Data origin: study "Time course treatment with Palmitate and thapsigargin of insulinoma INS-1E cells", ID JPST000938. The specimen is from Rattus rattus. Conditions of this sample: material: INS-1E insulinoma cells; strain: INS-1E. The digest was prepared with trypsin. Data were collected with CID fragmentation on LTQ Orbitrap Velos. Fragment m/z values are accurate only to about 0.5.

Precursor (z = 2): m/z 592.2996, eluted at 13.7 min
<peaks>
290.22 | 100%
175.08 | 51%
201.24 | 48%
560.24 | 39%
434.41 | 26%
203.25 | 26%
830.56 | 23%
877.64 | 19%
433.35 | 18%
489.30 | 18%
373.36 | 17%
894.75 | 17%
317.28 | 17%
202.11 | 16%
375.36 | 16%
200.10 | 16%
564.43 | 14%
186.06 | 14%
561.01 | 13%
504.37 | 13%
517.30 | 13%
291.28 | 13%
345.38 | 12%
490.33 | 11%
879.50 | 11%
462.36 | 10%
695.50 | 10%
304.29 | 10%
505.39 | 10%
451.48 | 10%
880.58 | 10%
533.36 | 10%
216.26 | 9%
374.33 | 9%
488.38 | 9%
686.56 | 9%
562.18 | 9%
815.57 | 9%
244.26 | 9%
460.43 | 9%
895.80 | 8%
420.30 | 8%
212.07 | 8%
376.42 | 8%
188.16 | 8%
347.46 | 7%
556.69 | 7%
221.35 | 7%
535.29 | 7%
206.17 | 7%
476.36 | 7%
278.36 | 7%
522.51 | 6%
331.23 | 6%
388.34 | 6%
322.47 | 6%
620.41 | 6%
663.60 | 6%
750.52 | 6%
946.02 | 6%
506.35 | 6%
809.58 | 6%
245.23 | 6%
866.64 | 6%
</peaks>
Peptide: [+304.2054]-EVSMEER (speculative, 30%)
Peak assignments:
175.08  y1
304.29  y2
433.35  y3
434.41  b1
533.36  b2
564.43  y4
620.41  b3
750.52  y6